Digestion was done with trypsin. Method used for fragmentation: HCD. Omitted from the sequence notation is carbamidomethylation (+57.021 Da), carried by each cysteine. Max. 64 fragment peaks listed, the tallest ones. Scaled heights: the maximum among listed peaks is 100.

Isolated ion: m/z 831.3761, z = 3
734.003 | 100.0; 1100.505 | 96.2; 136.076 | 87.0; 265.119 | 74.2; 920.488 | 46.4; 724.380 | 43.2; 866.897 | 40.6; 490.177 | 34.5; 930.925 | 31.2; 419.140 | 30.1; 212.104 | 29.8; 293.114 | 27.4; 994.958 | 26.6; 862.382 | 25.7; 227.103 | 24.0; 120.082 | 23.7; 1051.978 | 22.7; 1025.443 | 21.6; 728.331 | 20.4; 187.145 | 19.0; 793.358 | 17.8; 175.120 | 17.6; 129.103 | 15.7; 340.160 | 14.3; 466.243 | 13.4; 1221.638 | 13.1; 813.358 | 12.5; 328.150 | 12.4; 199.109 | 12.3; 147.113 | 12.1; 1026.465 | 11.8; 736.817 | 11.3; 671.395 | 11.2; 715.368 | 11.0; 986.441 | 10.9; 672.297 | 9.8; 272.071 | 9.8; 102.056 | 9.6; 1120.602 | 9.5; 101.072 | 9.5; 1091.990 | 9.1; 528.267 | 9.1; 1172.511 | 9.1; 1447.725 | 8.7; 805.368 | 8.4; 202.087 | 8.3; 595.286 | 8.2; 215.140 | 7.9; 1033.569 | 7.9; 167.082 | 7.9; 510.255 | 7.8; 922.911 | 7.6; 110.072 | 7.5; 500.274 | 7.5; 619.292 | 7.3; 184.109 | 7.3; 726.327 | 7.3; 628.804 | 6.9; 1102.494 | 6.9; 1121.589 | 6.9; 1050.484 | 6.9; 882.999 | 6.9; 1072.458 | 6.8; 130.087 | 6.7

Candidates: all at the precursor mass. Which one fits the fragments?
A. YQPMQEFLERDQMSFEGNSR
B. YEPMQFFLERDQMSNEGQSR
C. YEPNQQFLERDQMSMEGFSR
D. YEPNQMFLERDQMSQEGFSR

Candidate C, YEPNQQFLERDQMSMEGFSR.

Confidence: 0.99
Labelled peaks:
| m/z | ion |
|---|---|
| 175.12 | y1 |
| 466.24 | y4 |
| 595.29 | y5 |
| 726.33 | y6 |
| 813.36 | y7 |
| 1072.46 | y9 |
| 672.30 | y11 2+ |
| 736.82 | y12 2+ |
| 793.36 | y13 2+ |
| 866.90 | y14 2+ |
| 930.93 | y15 2+ |
| 994.96 | y16 2+ |
| 1051.98 | y17 2+ |
| 1100.51 | y18 2+ |
| 734.00 | y18 3+ |
| 293.11 | b2 |
| 986.44 | y16-NH3 2+ |
| 1091.99 | y18-NH3 2+ |
| 265.12 | a2 |
| 184.11 | PN-CO internal |
| 199.11 | EP-CO internal |
| 212.10 | PN internal |
| 227.10 | EP internal |
| 340.16 | PNQ internal |
| 101.07 | immonium Q |
| 102.06 | immonium E |
| 120.08 | immonium F |
| 136.08 | immonium Y |